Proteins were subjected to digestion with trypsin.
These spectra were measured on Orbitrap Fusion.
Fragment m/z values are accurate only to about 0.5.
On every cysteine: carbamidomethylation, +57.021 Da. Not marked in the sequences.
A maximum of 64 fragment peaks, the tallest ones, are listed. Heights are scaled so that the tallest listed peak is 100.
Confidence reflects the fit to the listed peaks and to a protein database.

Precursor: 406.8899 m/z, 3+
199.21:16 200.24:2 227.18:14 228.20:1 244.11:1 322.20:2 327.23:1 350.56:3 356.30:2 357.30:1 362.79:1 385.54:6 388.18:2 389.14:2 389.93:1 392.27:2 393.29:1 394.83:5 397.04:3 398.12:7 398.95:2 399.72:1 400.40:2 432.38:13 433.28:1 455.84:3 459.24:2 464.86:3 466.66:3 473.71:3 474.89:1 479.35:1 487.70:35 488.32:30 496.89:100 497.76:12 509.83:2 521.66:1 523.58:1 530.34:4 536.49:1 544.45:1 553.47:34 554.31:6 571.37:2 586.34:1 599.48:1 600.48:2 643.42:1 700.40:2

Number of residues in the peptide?
Length: 10 residues.

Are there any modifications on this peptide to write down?
Yes. The peptide carries the following: oxidation on M7.

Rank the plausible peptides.
LLEYGHM[Oxidation]LVK
Estimated confidence: 0.99
Could also be: n/a

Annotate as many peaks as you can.
322.20  y5++
700.40  y6+
432.38  y7++
496.89  y8++
553.47  y9++
227.18  b2+
487.70  b8++
488.32  y4-H2O+
199.21  a2+

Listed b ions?
b2 and b8.